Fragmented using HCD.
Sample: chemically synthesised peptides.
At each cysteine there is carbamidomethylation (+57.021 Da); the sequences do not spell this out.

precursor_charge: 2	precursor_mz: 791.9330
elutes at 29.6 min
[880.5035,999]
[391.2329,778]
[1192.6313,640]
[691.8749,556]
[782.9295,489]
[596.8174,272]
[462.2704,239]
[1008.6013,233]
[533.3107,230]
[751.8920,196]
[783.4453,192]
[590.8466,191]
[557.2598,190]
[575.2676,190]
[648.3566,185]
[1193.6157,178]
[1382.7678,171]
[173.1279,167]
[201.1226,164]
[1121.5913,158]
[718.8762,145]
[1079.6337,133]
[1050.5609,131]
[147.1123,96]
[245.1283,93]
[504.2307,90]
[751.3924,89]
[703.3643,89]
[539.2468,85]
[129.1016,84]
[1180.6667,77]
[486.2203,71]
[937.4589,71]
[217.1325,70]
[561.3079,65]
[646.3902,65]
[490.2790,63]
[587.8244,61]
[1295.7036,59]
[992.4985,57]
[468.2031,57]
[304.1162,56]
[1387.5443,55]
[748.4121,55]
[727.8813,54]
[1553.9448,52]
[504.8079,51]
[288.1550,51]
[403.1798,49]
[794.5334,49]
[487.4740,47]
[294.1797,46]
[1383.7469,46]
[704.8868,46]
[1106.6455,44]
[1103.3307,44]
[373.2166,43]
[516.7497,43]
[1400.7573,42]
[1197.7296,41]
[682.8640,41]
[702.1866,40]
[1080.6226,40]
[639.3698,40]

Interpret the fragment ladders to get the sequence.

The neutral mass calculated from the precursor m/z 791.9330 and charge 2+ is 1581.851 Da.

y ions read from the C-terminal end; the starting point is water plus a proton (19.018):
y1 147.1123: +128.0945 = K
y2 294.1797: +147.0674 = F
y3 391.2329: +97.0532 = P
y4 462.2704: +71.0375 = A
y5 533.3107: +71.0403 = A
y6 646.3902: +113.0795 = L/I
y7 783.4453: +137.0551 = H
y8 880.5035: +97.0582 = P
y9 1008.6013: +128.0978 = K
y10 1079.6337: +71.0324 = A
y11 1180.6667: +101.0330 = T
y12 1295.7036: +115.0369 = D
From the last y ion to the whole peptide (MH+): 287.16 = possibly M + R

Here is the b series, read from the N-terminus and starting from a proton (1.007):
b2 201.1226: +200.1153 = possibly L/I + S, or T + V
b3 288.1550: +87.0324 = S
b4 403.1798: +115.0248 = D
b5 504.2307: +101.0509 = T
b6 575.2676: +71.0369 = A
b7 703.3643: +128.0967 = K
b9 937.4589: +234.0946 = possibly A + Y, or F + S, or H + P
b10 1050.5609: +113.1020 = L/I
b11 1121.5913: +71.0304 = A
b12 1192.6313: +71.0400 = A
(MH+ - H2O) less the final b ion: 372.22 = an unread stretch

Putting the steps together: [gap 200.1153]SDTAKPHLAAPFK. This is not a full sequence. L is written for L/I.

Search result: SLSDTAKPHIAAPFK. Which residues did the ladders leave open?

200.1153: SL, 200.116 by calculation
Peptide mass: 1581.851 Da (calculated).

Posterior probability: 0.99
Fragment assignments: y1-H2O at 129.1016, y1 at 147.1123, a2 at 173.1279, b2 at 201.1226, int(PF-CO) at 217.1325, int(PF) at 245.1283, b3 at 288.1550, y2 at 294.1797, y3 at 391.2329, b4 at 403.1798, y4 at 462.2704, b5-H2O at 486.2203, int(PHIAA) at 490.2790, b5 at 504.2307, y9^2 at 504.8079, y5 at 533.3107, b6-H2O at 557.2598, b11^2 at 561.3079, b6 at 575.2676, b12-H2O^2 at 587.8244, y11^2 at 590.8466, b12^2 at 596.8174, y6 at 646.3902, y12^2 at 648.3566, y13-H2O^2 at 682.8640, y13^2 at 691.8749, b7 at 703.3643, b14^2 at 718.8762, y14^2 at 748.4121, p-H2O^2 at 782.9295, y7 at 783.4453, y8 at 880.5035, b9 at 937.4589, y9 at 1008.6013, b10 at 1050.5609, y10 at 1079.6337, b11 at 1121.5913, y11 at 1180.6667, b12 at 1192.6313, y12 at 1295.7036, y13 at 1382.7678